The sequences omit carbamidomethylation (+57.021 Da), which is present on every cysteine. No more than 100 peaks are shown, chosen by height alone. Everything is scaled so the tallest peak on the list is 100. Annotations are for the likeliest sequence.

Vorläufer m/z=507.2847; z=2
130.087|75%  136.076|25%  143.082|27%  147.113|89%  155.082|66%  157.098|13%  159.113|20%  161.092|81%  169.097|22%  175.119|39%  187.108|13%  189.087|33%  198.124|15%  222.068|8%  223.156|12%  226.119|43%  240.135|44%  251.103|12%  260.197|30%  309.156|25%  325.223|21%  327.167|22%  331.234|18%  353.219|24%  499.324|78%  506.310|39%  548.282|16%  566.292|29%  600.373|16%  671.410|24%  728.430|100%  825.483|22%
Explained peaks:
130.087,y1-NH3
143.082,internal AA
147.113,y1
155.082,internal PG
161.092,a2
169.097,internal PA
189.087,b2
226.119,internal PGA
240.135,internal PAA
260.197,y2
327.167,internal PGAT
331.234,y3
353.219,internal PAAI
499.324,y5
600.373,y6
671.410,y7
728.430,y8
825.483,y9
Call: TSPGATPAAIK
Confidence: 99%
Modifications: none; Monoisotopic mass: 1012.5553 Da; Precursor mass error: -0.5 ppm; Bond coverage: 8 of 10; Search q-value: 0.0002; Precursor neutral mass: 1012.555 Da; Residues the ladder does not order: T1-S2, P7-A8

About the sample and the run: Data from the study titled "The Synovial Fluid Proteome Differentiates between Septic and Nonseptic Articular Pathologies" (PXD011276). Species of origin: Equus caballus. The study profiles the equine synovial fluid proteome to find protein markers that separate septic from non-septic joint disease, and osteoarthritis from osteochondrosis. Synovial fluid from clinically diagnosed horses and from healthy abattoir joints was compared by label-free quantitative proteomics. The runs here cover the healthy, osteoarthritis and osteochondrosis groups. Conditions of this sample: material: synovial fluid; health: healthy; collection: post mortem, abattoir; extract: ProteoMiner low-abundance protein enrichment, on-bead tryptic digest. Proteins were digested with trypsin. Analysis was carried out on Q Exactive.